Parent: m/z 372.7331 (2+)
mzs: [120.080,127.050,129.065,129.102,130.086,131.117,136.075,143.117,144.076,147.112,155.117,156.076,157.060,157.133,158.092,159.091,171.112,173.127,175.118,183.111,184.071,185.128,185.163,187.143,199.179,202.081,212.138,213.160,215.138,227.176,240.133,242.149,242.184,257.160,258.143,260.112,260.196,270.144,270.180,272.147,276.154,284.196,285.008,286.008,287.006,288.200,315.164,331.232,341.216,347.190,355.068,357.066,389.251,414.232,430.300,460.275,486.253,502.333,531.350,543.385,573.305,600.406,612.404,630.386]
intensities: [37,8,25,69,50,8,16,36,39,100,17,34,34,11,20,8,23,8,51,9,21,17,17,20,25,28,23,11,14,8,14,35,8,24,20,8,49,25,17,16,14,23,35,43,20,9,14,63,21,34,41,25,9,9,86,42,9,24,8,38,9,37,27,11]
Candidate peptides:
1. (cam)-SGLVALK (high)
Modifications: carbamidomethylation on the N-terminus | Formula: C33H61N9O10 | Precursor mass error: -3.3 ppm | Explained intensity: 38% | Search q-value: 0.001 | Measured neutral mass: 743.452 Da | Stretches of unproven order: none
Peak labels:
y1-H2O 129.102
y1-NH3 130.086
y1 147.112
b2-H2O 184.071
b2 202.081
y2-H2O 242.184
y2 260.196
GLV internal 270.180
LVA internal 284.196
b3 315.164
y3 331.232
GLVA internal 341.216
b4 414.232
y4 430.300
y5 543.385
y6 600.406

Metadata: The sample was sourced from Arabidopsis thaliana. Conditions of this sample: material: anthers; time: flower stage 12-15; extract: immunoprecipitate. Digested with trypsin. Instrument and fragmentation method: LTQ, HCD.